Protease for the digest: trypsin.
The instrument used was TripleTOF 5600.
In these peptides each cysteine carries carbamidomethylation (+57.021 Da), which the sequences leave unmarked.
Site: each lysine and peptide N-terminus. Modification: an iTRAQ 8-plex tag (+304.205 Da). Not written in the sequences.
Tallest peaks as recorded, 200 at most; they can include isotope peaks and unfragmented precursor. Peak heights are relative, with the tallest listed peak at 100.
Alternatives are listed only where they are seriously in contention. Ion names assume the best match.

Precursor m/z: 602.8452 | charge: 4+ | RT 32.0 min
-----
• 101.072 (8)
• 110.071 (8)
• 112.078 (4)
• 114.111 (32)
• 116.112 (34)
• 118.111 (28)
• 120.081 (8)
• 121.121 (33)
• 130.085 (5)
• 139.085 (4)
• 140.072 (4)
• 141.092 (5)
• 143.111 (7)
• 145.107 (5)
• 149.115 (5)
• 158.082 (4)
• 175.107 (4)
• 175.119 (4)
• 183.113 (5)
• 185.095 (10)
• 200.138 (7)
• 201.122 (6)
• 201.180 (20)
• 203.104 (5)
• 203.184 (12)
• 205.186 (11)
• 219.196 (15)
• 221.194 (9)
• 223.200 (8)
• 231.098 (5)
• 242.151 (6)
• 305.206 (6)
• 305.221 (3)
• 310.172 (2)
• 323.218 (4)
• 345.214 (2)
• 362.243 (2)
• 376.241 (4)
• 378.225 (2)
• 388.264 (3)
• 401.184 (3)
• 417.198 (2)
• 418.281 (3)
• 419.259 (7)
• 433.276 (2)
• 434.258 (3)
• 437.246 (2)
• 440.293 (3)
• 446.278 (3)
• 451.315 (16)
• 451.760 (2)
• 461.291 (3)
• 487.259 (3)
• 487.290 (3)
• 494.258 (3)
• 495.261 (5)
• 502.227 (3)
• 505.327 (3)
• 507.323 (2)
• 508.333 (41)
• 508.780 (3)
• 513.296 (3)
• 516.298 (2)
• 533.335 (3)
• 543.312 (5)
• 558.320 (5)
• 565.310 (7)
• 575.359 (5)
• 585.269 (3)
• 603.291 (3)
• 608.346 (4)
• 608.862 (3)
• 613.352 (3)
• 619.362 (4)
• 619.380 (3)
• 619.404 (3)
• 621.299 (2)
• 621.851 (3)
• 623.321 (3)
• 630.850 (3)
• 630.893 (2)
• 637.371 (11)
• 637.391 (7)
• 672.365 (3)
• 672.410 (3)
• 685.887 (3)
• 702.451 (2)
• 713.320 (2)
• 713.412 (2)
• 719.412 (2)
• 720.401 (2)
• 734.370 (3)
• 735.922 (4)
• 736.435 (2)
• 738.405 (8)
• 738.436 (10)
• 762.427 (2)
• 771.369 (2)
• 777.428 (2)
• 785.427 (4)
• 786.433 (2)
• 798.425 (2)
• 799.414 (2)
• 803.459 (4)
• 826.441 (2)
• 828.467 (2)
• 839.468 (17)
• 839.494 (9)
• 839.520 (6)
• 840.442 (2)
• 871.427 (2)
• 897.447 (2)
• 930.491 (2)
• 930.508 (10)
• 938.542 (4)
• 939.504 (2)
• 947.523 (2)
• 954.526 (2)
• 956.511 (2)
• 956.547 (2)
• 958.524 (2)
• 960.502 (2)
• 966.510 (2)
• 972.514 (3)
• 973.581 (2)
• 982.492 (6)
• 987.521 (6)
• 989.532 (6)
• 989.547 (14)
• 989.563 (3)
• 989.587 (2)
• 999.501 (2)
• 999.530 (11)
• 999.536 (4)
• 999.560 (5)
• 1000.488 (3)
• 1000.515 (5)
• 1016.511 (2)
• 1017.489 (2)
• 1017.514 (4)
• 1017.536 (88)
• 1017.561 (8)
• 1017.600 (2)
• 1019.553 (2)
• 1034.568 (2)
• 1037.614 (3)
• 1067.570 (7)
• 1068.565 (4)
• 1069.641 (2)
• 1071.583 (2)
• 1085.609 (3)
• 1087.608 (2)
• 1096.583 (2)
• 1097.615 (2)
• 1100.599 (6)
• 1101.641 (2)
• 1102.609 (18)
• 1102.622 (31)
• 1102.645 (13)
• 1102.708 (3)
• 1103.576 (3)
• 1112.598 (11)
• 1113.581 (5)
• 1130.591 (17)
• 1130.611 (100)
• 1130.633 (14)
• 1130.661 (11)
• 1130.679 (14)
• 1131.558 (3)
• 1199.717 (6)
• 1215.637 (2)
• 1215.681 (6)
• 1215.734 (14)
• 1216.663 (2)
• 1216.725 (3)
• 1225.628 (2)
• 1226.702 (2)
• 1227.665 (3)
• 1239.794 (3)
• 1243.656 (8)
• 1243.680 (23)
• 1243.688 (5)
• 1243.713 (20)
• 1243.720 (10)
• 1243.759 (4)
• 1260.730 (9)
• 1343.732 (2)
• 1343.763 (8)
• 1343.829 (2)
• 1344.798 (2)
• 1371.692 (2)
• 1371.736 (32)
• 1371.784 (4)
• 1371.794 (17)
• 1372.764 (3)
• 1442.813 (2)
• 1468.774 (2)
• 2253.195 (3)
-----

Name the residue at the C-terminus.
It is lysine (K).

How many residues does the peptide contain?
It has 17 residues.

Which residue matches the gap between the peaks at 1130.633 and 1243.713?
The separation is 113.080, consistent with leucine or isoleucine (L/I) at residue mass 113.084.

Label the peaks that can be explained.
451.315: y1, 508.333: y2, 637.391: y3, 738.436: y4, 839.468: y5, 938.542: y6, 1037.614: y7, 419.259: b1, 575.359: b2, 672.410: b3, 437.246: b5^2, 930.508: b6, 1017.536: b7, 1130.633: b8, 1243.713: b9, 1371.784: b10, 735.922: b11^2, 619.362: y3-H2O, 1260.730: y9-H2O, 803.459: y13-NH3^2, 558.320: b2-NH3, 999.530: b7-H2O, 1000.515: b7-NH3, 1112.598: b8-H2O, 1113.581: b8-NH3, 1226.702: b9-NH3, 613.352: b9-H2O^2, 989.547: a7, 101.072: imm. Q, 114.111: reporter, 116.112: reporter, 118.111: reporter, 121.121: reporter

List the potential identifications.
NRPNSGSLIQVVTTEGK
Est. probability: 99%
Not ruled out: none in contention

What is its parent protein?
Dihydropteridine reductase (QDPR, A0ABI7Z0V0), residues 218 to 234.

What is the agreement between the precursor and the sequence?
Against the calculated m/z of 602.8484, the error is -5.3 ppm.

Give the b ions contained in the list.
b1, b2, b3, b5, b6, b7, b8, b9, b10 and b11.